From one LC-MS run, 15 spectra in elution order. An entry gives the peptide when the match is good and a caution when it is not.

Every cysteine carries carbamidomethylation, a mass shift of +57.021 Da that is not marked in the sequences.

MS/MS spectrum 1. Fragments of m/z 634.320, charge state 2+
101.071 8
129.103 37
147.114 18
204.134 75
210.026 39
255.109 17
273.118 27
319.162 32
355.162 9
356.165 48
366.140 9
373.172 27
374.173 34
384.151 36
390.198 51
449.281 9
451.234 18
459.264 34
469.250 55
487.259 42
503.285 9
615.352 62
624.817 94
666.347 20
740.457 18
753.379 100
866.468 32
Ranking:
* QGSQLSYLADGK isolated at M+1 (99%)
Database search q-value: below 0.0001
Precursor neutral mass: 1266.625 Da (M+1 peak)
Order taken from the database: Q1-S3
Assignments: 101.071 a1, 129.103 y1-H2O, 147.114 y1, 204.134 y2, 255.109 b3-H2O, 273.118 b3, 319.162 y3, 373.172 y4-NH3, 384.151 b4-NH3, 390.198 y4, 503.285 y5, 624.817 parent-H2O(2+), 666.347 y6, 753.379 y7, 866.468 y8

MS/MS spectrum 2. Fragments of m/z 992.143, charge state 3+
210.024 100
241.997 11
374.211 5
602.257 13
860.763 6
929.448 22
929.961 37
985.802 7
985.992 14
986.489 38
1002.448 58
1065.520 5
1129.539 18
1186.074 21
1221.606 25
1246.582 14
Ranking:
* YTEHAIQAIADRQTQMLPEGETDQAR isolated at M+2 (90%)
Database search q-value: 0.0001
Precursor neutral mass: 2973.407 Da (M+2 peak)
Order taken from the database: Y1-H4, A8-Q15, P18-D23, Q24-R26
Assignments: 374.211 y3, 602.257 b5, 929.448 b16(2+), 985.802 parent-NH3(3+), 985.992 b17(2+), 986.489 b17(2+) isotope, 1002.448 y9, 1065.520 y19(2+), 1129.539 y20(2+), 1186.074 y21(2+), 1221.606 y22(2+), 1246.582 y11

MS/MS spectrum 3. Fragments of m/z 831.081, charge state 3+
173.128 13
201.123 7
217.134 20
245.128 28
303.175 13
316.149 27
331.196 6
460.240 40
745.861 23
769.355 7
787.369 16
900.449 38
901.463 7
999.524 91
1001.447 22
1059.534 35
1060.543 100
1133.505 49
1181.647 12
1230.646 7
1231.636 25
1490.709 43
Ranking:
* HGYLTNTLVPFLGDGNTQTPESK isolated at M+2 (60%)
* something unlisted (40%)
Precursor neutral mass: 2490.221 Da (M+2 peak)
Assignments: 217.134 int. PF-CO, 245.128 int. PF, 460.240 y4, 745.861 y14(2+), 769.355 b7-H2O, 787.369 b7, 900.449 b8, 999.524 b9, 1133.505 y11, 1490.709 y14

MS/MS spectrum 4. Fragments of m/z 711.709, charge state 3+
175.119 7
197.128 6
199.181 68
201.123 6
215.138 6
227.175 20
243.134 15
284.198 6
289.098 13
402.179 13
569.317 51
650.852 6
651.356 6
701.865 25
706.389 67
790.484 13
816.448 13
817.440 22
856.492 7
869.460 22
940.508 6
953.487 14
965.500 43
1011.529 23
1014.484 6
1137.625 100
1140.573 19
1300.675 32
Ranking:
* LLGFCQLYPSYSSLSLKR isolated at M+1 (90%)
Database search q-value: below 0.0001
Precursor neutral mass: 2132.105 Da (M+1 peak)
Order taken from the database: F4-L7, P9-Y11, S12-K17
Assignments: 175.119 y1, 199.181 a2, 201.123 int. SL, 227.175 b2, 284.198 b3, 289.098 int. CQ, 402.179 int. CQL, 569.317 y10(2+), 650.852 y11(2+), 651.356 y11(2+) isotope, 790.484 y7, 953.487 y16(2+), 1137.625 y10, 1300.675 y11

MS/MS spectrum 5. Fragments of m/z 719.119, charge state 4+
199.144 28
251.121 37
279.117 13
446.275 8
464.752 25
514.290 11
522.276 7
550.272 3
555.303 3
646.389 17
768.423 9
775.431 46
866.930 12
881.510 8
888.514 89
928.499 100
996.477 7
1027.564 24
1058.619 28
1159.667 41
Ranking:
* VVLSGGPTGIMQSCMDLVVPYIHDRK isolated at M+1 (90%)
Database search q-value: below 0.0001
Precursor neutral mass: 2872.447 Da (M+1 peak)
Order taken from the database: L3-G9, M11-Q12, S13-V18, P20-I22, H23-K26
Assignments: 199.144 b2, 464.752 y7(2+), 514.290 y8(2+), 522.276 int. IHDR, 555.303 y4, 768.423 b9, 866.930 y14(2+), 881.510 b10, 928.499 y7, 996.477 y16(2+), 1027.564 y8

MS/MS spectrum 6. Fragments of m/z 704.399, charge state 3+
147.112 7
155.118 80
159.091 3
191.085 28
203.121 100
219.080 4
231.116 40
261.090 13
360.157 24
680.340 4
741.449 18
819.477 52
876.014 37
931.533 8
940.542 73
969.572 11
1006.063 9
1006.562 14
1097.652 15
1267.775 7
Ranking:
* VMELGAELGIKVEPALEALK isolated at M+1 (90%)
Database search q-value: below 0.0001
Precursor neutral mass: 2110.175 Da (M+1 peak)
Order taken from the database: G5-L8, G9-I10, V12-E13, P14-L19
Assignments: 147.112 y1, 203.121 a2, 231.116 b2, 261.090 int. ME, 360.157 b3, 741.449 y7, 819.477 y16(2+), 876.014 y17(2+), 931.533 y18-H2O(2+), 940.542 y18(2+), 969.572 y9, 1006.063 y19(2+), 1006.562 y19(2+) isotope, 1097.652 y10, 1267.775 y12

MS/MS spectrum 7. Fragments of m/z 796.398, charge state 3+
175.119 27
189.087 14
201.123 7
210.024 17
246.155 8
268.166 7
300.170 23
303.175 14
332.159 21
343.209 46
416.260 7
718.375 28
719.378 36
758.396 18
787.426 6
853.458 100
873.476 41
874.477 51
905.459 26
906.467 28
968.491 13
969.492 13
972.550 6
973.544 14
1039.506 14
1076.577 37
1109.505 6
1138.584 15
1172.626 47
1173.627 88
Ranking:
* AADAESFAGNTLVVADPYLAYAR isolated at M+2 (90%)
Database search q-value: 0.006
Precursor neutral mass: 2386.172 Da (M+2 peak)
Order taken from the database: A1-V13, P17-Y21
Assignments: 175.119 y1, 246.155 y2, 853.458 y7, 968.491 y8, 969.492 y8 isotope, 1039.506 y9, 1138.584 y10

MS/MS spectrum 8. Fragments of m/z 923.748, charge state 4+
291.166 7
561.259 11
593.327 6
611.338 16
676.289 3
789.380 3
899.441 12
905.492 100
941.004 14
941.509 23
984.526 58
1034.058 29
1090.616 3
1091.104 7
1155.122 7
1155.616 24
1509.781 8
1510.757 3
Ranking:
* LAPLSEPLQSGSTVEIVSAPGARPNPAWLNFVVSGK isolated at M+3 (60%)
* something unlisted (40%)
Precursor neutral mass: 3690.963 Da (M+3 peak)
Assignments: 291.166 y3, 593.327 b6-H2O, 611.338 b6, 905.492 y17(2+), 941.004 y18(2+), 941.509 y18(2+) isotope, 984.526 y19(2+), 1034.058 y20(2+), 1155.122 y22(2+), 1155.616 y22(2+) isotope, 1509.781 b15

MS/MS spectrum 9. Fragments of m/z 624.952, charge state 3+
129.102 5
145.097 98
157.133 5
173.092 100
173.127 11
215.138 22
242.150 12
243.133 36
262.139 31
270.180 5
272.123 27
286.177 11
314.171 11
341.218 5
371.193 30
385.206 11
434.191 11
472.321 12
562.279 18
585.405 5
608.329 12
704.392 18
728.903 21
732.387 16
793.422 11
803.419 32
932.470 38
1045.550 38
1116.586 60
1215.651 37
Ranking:
* LAGEAITDYNM[Oxidation]IEDGDK isolated at M+2 (75%)
* something unlisted (25%)
Precursor neutral mass: 1871.834 Da (M+2 peak)
Assignments: 129.102 y1-H2O, 157.133 a2, 242.150 b3, 262.139 y2, 371.193 b4, 434.191 y4

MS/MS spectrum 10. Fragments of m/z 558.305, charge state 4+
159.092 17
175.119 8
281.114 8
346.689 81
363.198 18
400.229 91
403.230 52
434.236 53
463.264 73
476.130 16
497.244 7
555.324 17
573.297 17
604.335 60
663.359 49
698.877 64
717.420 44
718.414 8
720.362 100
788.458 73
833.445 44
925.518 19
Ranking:
* SSIREFLASEALHALGIATSR isolated at M+1 (99%)
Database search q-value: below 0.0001
Precursor neutral mass: 2229.191 Da (M+1 peak)
Order taken from the database: S1-E5, S9-E10, A11-L12, G16-I17, T19-S20
Assignments: 175.119 y1, 363.198 y3, 434.236 y4, 463.264 y9(2+), 555.324 y11(2+), 573.297 b5, 604.335 y6, 663.359 y13(2+), 698.877 y14(2+), 717.420 y7, 720.362 b6, 788.458 y8, 833.445 b7, 925.518 y9

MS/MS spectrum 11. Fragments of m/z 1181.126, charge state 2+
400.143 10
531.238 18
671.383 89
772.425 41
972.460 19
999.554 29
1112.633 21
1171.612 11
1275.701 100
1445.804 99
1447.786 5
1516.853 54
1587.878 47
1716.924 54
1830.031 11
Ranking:
* SGSADLLEAAGIYLNLTPTQVAR isolated at M+1 (99%)
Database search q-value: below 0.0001
Precursor neutral mass: 2360.237 Da (M+1 peak)
Order taken from the database: S1-L6, N15-L16, P18-R23
Assignments: 400.143 b5-H2O, 531.238 b6, 671.383 y6, 772.425 y7, 972.460 b11, 999.554 y9, 1112.633 y10, 1171.612 parent-H2O(2+), 1275.701 y11, 1445.804 y13, 1516.853 y14, 1587.878 y15, 1716.924 y16

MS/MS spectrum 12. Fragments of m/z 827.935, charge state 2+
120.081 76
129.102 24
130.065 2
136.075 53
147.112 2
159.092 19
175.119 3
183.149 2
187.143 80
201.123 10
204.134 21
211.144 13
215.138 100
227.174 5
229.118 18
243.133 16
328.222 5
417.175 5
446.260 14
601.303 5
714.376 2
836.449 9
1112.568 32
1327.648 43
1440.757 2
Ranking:
* TLLSQFEQYVQ[Deamidated]LGK (95%)
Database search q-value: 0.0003
Precursor neutral mass: 1653.855 Da
Order taken from the database: T1-L2, S4-Q5, F6-E7, Q8-V10, Q11-L12
Assignments: 120.081 immonium F, 129.102 y1-H2O, 136.075 immonium Y, 147.112 y1, 187.143 a2, 201.123 int. LS, 204.134 y2, 215.138 b2, 227.174 int. LL, 229.118 int. VQ[Deamidated], 243.133 int. Q[Deamidated]L, 328.222 b3, 446.260 y4, 836.449 y7, 1112.568 y9, 1327.648 y11

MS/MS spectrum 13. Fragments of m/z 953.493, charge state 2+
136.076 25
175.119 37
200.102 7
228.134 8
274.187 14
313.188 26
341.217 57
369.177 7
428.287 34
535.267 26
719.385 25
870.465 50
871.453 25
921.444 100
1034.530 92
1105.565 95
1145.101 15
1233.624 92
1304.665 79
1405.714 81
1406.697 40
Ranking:
* GVTELTAQAISDAICSIR isolated at M+1 (99%)
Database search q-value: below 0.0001
Precursor neutral mass: 1904.971 Da (M+1 peak)
Order taken from the database: G1-L5, S11-D12, A13-I14, C15-I17
Assignments: 175.119 y1, 200.102 int. AQ, 313.188 int. QAI, 369.177 b4-H2O, 535.267 y4, 719.385 y6, 871.453 b9, 921.444 y8, 1034.530 y9, 1105.565 y10, 1233.624 y11, 1304.665 y12, 1405.714 y13

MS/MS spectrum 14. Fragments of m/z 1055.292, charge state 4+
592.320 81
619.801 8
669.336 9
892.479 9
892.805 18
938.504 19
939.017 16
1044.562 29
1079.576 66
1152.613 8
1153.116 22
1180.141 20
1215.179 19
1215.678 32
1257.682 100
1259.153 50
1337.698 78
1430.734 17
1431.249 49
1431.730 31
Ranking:
* AAAAHGIPFTMSTVSVCPIEEVAPAINRPMWFQLYVLK isolated at M+3 (60%)
* something unlisted (40%)
Precursor neutral mass: 4217.139 Da (M+3 peak)
Assignments: 592.320 b7, 619.801 b13-H2O(2+), 669.336 b14-H2O(2+), 1152.613 y19(2+), 1153.116 y19(2+) isotope, 1257.682 y21(2+), 1337.698 y22(2+), 1430.734 y24(2+)

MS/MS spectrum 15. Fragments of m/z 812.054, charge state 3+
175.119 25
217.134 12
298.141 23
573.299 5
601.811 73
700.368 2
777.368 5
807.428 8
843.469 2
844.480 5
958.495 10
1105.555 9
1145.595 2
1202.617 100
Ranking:
* DSIIEDSDWAVPFDQLNEALR isolated at M+1 (90%)
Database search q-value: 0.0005
Precursor neutral mass: 2433.140 Da (M+1 peak)
Order taken from the database: D1-V11, Q15-L20
Assignments: 175.119 y1, 298.141 b3-H2O, 601.811 y10(2+), 843.469 y7, 958.495 y8, 1105.555 y9, 1202.617 y10

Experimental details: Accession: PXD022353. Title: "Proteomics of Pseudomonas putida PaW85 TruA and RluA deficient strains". Species: Pseudomonas putida KT2440. Enzyme: trypsin. The data come from LTQ Orbitrap XL.